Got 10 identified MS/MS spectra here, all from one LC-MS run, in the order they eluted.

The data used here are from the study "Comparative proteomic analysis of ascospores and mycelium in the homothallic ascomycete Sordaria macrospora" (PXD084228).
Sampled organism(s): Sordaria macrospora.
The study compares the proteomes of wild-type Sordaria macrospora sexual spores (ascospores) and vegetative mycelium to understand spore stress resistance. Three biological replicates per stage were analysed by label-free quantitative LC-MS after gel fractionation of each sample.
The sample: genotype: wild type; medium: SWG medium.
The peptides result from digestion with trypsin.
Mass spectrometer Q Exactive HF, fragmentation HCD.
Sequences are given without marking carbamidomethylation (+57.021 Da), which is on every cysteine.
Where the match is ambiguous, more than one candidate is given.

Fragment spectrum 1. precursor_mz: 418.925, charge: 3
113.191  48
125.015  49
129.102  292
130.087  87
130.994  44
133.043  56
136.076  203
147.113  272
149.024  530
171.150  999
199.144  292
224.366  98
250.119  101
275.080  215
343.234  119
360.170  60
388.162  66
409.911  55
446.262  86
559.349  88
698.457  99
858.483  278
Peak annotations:
147.113  y1
343.234  y3
698.457  y6
858.483  y7
199.144  b2
129.102  y1-H2O
130.087  y1-NH3
171.150  a2
275.080  CN internal
388.162  CNL internal
133.043  Imm-C(cam)
Proposed sequence: VVVVCNLKPVK (99%)
PTMs: only the fixed ones
Chemical formula: C57H103N15O14S
Calculated mass: 1253.7530 Da
Protein's organism: Sordaria macrospora

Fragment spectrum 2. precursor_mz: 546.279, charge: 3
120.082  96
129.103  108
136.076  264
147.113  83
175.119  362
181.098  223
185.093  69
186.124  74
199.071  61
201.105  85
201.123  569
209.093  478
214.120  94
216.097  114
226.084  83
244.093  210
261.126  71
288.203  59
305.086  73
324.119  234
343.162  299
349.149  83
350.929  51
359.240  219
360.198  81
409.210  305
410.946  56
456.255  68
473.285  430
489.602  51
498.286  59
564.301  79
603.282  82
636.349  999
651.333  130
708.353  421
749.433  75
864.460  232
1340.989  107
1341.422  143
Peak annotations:
147.113  y1
564.301  y6
651.333  y7
708.353  y8
244.093  b2
343.162  b3
603.282  b5
129.103  y1-H2O
201.123  y2-NH3
226.084  b2-H2O
216.097  a2
360.198  VIM[Oxidation] internal
Proposed sequence: NEVIM[Oxidation]VNIGSTSTGAK (90%)
PTMs: oxidation on M5
Chemical formula: C67H117N19O26S
Calculated mass: 1635.8138 Da
Protein's organism: Sordaria macrospora

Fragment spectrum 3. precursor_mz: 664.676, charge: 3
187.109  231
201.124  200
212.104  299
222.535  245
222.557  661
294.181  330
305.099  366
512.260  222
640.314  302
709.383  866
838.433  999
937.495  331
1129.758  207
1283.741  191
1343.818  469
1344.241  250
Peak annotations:
294.181  y2
709.383  y7
838.433  y8
937.495  y9
187.109  b2
640.314  PPAM[Oxidation]VQ internal
Proposed sequence: VSPPAM[Oxidation]VQTQVEGGSTLFK (90%)
PTMs: oxidation on M6
Chemical formula: C87H142N22O29S
Calculated mass: 1991.0034 Da
Protein's organism: Sordaria macrospora

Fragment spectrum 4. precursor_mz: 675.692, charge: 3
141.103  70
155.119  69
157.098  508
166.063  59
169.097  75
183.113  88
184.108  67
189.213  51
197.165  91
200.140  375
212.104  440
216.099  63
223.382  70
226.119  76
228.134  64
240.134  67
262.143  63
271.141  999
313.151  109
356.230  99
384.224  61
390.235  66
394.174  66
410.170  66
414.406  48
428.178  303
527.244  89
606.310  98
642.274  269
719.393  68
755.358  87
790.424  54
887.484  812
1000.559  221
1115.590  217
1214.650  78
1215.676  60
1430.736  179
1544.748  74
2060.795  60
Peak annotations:
262.143  y2
390.235  y3
606.310  y5
719.393  y6
790.424  y7
887.484  y8
1000.559  y9
1115.590  y10
1214.650  y11
1430.736  y13
157.098  b2
271.141  b3
384.224  b4
356.230  a4
141.103  PA-CO internal
169.097  PA internal
184.108  PN-CO internal
200.140  NL-CO internal
212.104  PN internal
216.099  NT internal
228.134  NL internal
313.151  PNT internal
428.178  PNTD internal
527.244  PNTDV internal
642.274  PNTDVD internal
Proposed sequence: GVNLPNTDVDLPALSEKDK (99%)
PTMs: none
Chemical formula: C87H145N23O32
Calculated mass: 2024.0426 Da
Protein's organism: Sordaria macrospora

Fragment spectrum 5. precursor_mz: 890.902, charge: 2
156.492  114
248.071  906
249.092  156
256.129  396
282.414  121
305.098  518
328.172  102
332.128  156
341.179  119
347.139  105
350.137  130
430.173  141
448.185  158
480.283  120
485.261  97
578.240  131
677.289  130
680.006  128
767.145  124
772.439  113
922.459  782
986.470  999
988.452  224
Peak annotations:
480.283  y4
986.470  y8
248.071  b2
347.139  b3
448.185  b4
430.173  b4-H2O
249.092  TM[Oxidation] internal
332.128  TM[Oxidation]T-H2O internal
350.137  TM[Oxidation]T internal
Proposed sequence: SCVTM[Oxidation]TVPFM[Oxidation]DAYVK (90%)
PTMs: oxidation on M5 and oxidation on M10
Chemical formula: C77H121N17O25S3
Calculated mass: 1779.7882 Da
Protein's organism: Sordaria macrospora

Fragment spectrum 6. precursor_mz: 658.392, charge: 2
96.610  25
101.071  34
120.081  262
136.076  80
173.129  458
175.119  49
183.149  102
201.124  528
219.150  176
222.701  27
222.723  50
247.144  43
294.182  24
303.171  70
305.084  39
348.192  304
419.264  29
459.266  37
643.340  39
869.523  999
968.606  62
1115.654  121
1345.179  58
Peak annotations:
175.119  y1
459.266  y5
869.523  y9
1115.654  y11
201.124  b2
348.192  b3
173.129  a2
219.150  VF-CO internal
247.144  VF internal
120.081  Imm-F
Proposed sequence: TVFVPLTVGGGIR (90%)
PTMs: none
Chemical formula: C61H102N16O16
Calculated mass: 1314.7660 Da
Protein's organism: Sordaria macrospora

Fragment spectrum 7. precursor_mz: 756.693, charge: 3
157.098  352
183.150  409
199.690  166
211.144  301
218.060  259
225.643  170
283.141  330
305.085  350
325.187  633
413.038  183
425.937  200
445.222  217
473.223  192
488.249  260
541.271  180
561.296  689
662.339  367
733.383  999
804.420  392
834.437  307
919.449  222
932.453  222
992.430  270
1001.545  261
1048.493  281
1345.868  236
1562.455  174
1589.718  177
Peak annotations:
561.296  y5
662.339  y6
733.383  y7
804.420  y8
919.449  y9
1048.493  y10
157.098  b2
473.223  b5
1589.718  b15-NH3
445.222  a5
183.150  PI-CO internal
211.144  PI internal
218.060  GC internal
325.187  PIN internal
488.249  PINY internal
Proposed sequence: GVGCVPINYLM[Oxidation]EDAATAEVSR (90%)
PTMs: oxidation on M11
Chemical formula: C95H154N26O34S2
Calculated mass: 2267.0562 Da
Protein's organism: Sordaria macrospora

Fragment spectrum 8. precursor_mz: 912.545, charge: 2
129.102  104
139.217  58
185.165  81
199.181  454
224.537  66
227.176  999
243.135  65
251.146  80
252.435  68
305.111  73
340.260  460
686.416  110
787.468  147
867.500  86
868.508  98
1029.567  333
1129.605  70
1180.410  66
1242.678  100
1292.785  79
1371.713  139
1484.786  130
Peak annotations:
686.416  y6
787.468  y7
1029.567  y9
1242.678  y11
1371.713  y12
1484.786  y13
227.176  b2
340.260  b3
129.102  y1-H2O
199.181  a2
243.135  LE internal
Proposed sequence: ILLLENVNQTGQQILK (90%)
PTMs: none
Chemical formula: C81H142N22O25
Calculated mass: 1823.0516 Da
Protein's organism: Sordaria macrospora

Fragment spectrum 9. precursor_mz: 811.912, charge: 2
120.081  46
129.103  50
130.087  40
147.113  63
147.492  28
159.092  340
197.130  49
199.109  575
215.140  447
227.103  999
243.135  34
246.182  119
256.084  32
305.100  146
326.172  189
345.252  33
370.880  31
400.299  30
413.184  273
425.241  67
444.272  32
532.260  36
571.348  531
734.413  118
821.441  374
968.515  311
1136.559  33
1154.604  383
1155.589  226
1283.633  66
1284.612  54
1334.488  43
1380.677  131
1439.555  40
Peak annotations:
147.113  y1
246.182  y2
345.252  y3
571.348  y5
734.413  y6
821.441  y7
968.515  y8
1154.604  y9
1283.633  y10
1380.677  y11
243.135  b2
129.103  y1-H2O
130.087  y1-NH3
215.140  a2
199.109  PE-CO internal
227.103  PE internal
326.172  PEV internal
413.184  PEW internal
425.241  PEVV internal
120.081  Imm-F
159.092  Imm-W
Proposed sequence: EIPEWFSYPEVVK (99%)
PTMs: none
Chemical formula: C79H111N15O22
Calculated mass: 1621.8028 Da
Protein's organism: Sordaria macrospora

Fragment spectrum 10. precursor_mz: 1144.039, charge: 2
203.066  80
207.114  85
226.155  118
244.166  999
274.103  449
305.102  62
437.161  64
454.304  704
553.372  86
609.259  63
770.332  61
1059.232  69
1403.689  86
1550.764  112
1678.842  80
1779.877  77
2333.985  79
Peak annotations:
244.166  y2
454.304  y4
553.372  y5
1678.842  y14
1779.877  y15
203.066  b2
274.103  b3
437.161  b4
609.259  b6
226.155  y2-H2O
Proposed sequence: SDAYATEFDLEAEEYVPIPK (90%)
PTMs: none
Chemical formula: C104H151N21O37
Calculated mass: 2286.0580 Da
Protein's organism: Sordaria macrospora